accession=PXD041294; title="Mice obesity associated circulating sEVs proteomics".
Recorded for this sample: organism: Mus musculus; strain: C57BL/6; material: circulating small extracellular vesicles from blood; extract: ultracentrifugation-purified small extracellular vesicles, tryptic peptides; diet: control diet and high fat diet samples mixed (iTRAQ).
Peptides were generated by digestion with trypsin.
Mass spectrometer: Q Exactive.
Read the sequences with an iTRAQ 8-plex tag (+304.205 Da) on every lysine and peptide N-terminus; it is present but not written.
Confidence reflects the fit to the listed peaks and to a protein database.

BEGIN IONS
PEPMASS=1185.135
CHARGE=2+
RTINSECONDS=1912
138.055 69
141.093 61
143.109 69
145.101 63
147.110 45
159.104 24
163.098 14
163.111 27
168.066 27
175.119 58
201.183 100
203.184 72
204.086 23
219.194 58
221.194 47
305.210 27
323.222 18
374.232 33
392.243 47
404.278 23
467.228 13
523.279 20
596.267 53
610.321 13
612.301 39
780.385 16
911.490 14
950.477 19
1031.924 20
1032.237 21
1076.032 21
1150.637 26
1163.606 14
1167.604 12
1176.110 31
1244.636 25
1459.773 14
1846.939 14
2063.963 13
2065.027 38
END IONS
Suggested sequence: SMSSTLTLTKDEYER
Chance of being right: 90%
PTMs: only the fixed ones
Explained intensity: 23%
Measured neutral mass: 2368.255 Da
Order not fixed by the main ion series: S4-L6, T7-L8, T9-D11, Y13-E14
Peaks accounted for: y1 = 175.119; b1 = 392.243; y3 = 467.228; b2 = 523.279; y4 = 596.267; b3 = 610.321; b5-H2O = 780.385; b6 = 911.490; parent-H2O++ = 1176.110; y7 = 1244.636; y13 = 1846.939